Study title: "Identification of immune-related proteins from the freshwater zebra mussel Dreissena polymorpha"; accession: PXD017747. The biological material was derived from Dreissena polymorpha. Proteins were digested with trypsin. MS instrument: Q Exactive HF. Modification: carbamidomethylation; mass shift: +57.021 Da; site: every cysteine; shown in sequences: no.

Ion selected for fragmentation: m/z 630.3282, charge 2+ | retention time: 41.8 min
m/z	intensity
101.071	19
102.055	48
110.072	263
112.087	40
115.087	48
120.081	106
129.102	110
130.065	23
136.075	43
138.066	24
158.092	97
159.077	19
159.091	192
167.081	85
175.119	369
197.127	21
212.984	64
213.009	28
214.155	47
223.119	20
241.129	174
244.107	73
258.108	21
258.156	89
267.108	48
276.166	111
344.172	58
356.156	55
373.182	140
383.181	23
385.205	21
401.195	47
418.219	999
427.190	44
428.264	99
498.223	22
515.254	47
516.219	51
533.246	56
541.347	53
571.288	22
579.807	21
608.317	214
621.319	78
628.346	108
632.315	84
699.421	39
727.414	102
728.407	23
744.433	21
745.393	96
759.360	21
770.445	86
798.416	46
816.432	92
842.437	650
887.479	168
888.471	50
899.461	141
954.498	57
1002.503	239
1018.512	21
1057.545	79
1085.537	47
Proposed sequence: TRDAALVDGWR
Posterior probability: 99%
Modifications: none; Monoisotopic mass: 1258.6418 Da; Precursor mass error: +0.0 ppm; Explained intensity: 71%; Backbone bonds with an ion: 10 of 10; Organism: Dreissena polymorpha; Residues whose order the peaks leave open: none
Peak assignments:
y1 175.12
y3 418.22
y4 533.25
y5 632.32
y6 745.39
y7 816.43
y8 887.48
y9 1002.50
y10^2 579.81
b2 258.16
b3 373.18
b5 515.25
b6 628.35
b7 727.41
b8 842.44
b9 899.46
b10 1085.54
y1-17 158.09
y2-17 344.17
y3-17 401.20
y4-17 516.22
y7-18 798.42
y10-17^2 571.29
b2-17 241.13
b3-17 356.16
b4-17 427.19
b5-17 498.22
a10 1057.55
precursor-18^2 621.32
internal-GW 244.11
internal-DAA 258.11
internal-LVDG 385.21
immonium R-17 112.09
immonium W 159.09